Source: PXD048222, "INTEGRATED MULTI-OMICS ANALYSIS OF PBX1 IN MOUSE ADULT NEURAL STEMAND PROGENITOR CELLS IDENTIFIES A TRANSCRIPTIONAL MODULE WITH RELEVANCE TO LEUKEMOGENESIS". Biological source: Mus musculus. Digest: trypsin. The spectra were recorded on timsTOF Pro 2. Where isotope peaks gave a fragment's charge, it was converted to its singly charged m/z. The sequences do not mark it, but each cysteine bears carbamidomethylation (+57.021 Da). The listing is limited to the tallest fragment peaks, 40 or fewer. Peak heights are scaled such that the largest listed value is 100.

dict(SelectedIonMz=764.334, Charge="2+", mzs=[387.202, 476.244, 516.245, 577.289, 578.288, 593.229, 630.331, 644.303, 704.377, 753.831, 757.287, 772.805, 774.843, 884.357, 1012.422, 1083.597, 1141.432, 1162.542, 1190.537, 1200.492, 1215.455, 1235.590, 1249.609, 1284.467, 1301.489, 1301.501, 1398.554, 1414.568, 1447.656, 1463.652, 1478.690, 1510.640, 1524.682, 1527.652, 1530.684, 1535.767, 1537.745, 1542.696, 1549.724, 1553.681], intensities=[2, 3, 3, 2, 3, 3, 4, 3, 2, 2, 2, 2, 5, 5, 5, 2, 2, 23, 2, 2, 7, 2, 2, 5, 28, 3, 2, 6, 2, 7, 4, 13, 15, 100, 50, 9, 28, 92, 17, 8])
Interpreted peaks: precursor (1527.652), y10 (1301.489), y11 (1414.568), y7 (884.357), y10-NH3 (1284.467), y8 (1012.422), b5 (644.303), b4 (516.245), y4 (476.244), y5 (577.289), b3 (387.202)
Ranked matches:
- ILCEQCM(ox)TSNQK (highly likely)
Modified residues: oxidation on M7
Formula: C59H102N18O23S3
Theoretical neutral mass: 1526.6527 Da
Intensity explained: 34%
Backbone bonds with an ion: 7 of 11
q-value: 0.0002
Protein match: Transcriptional repressor p66-beta (Gatad2b, Q8VHR5)
Protein's organism: Mus musculus
Observed mass: 1526.653 Da
Residues the ladder does not order: C6-M7, S9-K12